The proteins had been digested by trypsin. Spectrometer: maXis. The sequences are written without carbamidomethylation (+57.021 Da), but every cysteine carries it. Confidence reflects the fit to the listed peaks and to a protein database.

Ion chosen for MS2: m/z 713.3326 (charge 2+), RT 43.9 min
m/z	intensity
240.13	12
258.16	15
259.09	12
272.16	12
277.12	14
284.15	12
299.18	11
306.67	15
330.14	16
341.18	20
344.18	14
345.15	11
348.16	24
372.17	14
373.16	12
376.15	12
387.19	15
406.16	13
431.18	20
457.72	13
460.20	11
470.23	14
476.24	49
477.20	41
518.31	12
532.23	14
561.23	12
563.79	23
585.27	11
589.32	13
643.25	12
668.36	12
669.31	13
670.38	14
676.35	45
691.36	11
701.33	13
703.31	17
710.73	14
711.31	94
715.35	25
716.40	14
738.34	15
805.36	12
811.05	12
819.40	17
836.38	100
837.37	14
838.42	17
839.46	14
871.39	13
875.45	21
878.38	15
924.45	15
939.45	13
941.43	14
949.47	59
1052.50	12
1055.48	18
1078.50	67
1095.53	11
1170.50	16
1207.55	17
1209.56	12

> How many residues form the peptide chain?
A total of 12 residues.

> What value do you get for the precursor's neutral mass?
1424.651 Da, found by subtracting 1.00728 from the m/z and multiplying the difference by 2.

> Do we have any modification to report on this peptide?
No, nothing to report.

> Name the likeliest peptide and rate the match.
1) AFEEICSIAEEK: very strong, 99%

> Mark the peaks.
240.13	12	?
258.16	15	?
259.09	12	?
272.16	12	int SIA
277.12	14	?
284.15	12	?
299.18	11	?
306.67	15	?
330.14	16	b(3)-H2O
341.18	20	?
344.18	14	?
345.15	11	?
348.16	24	b(3)
372.17	14	?
373.16	12	?
376.15	12	?
387.19	15	y(3)-H2O
406.16	13	int FEE
431.18	20	?
457.72	13	?
460.20	11	?
470.23	14	?
476.24	49	y(4)
477.20	41	b(4)
518.31	12	?
532.23	14	?
561.23	12	?
563.79	23	?
585.27	11	?
589.32	13	y(5)
643.25	12	?
668.36	12	?
669.31	13	y(11)-NH3 2+
670.38	14	?
676.35	45	y(6)
691.36	11	?
701.33	13	?
703.31	17	?
710.73	14	?
711.31	94	?
715.35	25	?
716.40	14	?
738.34	15	?
805.36	12	?
811.05	12	?
819.40	17	?
836.38	100	y(7)
837.37	14	?
838.42	17	?
839.46	14	?
871.39	13	?
875.45	21	?
878.38	15	?
924.45	15	?
939.45	13	?
941.43	14	?
949.47	59	y(8)
1052.50	12	?
1055.48	18	?
1078.50	67	y(9)
1095.53	11	?
1170.50	16	?
1207.55	17	y(10)
1209.56	12	?